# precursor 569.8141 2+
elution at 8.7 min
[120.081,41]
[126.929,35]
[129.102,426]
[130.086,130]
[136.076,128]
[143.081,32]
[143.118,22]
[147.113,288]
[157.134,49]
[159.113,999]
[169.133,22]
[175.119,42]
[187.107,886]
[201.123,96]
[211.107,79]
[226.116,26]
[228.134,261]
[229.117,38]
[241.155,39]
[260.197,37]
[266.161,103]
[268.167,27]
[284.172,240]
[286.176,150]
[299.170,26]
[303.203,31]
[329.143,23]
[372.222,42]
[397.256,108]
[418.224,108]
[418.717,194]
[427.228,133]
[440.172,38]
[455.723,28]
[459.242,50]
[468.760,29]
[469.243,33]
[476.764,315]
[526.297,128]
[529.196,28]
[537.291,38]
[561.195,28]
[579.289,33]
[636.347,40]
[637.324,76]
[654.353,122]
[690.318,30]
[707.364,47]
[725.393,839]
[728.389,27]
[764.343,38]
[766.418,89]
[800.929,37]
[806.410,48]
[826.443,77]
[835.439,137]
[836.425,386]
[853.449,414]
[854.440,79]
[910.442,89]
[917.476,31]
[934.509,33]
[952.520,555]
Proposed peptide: SVVQAQELHK
Confidence in the match: 99%
Mods: none; Precursor error: -0.5 ppm; Share of listed intensity explained: 81%; Order not fixed by the main ion series: S1-V2
Fragment annotation:
mz,ion
159.113,a2
187.107,b2
725.393,y6
952.520,y8
129.102,y1-18
853.449,y7
836.425,y7-17
476.764,y8^2
147.113,y1
228.134,int. VQ
284.172,y2
418.717,y7-17^2
286.176,b3
835.439,y7-18
427.228,y7^2
130.086,y1-17
526.297,y4
654.353,y5
418.224,y7-18^2
397.256,y3
266.161,y2-18
637.324,y5-17
636.347,y5-18
934.509,y8-18
268.167,b3-18
299.170,int. VQA
329.143,int. AQE

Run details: Digestion protease: trypsin. For these spectra the fragmentation method was HCD.